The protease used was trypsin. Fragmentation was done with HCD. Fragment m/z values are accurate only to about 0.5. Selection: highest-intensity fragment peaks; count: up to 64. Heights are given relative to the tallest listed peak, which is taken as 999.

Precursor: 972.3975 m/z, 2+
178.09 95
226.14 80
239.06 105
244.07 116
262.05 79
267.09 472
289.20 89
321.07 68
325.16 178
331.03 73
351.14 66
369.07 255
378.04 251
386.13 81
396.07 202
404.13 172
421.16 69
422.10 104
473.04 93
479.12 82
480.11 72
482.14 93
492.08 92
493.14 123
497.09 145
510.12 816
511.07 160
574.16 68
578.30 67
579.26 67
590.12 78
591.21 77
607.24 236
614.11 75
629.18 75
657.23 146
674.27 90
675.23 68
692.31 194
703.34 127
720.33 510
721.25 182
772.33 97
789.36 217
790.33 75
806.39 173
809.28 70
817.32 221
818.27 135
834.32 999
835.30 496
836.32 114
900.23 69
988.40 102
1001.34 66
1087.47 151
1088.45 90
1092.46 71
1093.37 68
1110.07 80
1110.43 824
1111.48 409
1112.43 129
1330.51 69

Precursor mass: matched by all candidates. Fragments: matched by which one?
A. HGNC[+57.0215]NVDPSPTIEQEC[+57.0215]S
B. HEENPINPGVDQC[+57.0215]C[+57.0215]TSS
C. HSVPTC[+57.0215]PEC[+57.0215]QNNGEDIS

Option: B; peptide: HEENPINPGVDQC[+57.0215]C[+57.0215]TSS. Matched b and y fragment ions: 1 for A, 11 for B and 1 for C.

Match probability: 99%
Peak annotations:
614.11,y5
1110.43,y10
267.09,b2
396.07,b3
510.12,b4
607.24,b5
720.33,b6
834.32,b7
988.40,b9
1087.47,b10
1330.51,b12
1092.46,y10-18
378.04,b3-18
492.08,b4-18
493.14,b4-17
590.12,b5-17
703.34,b6-17
817.32,b7-17
239.06,a2
482.14,a4
579.26,a5
692.31,a6
806.39,a7
511.07,b4 13C
721.25,b6 13C
818.27,b7-17 13C
835.30,b7 13C
1088.45,b10 13C
1111.48,y10 13C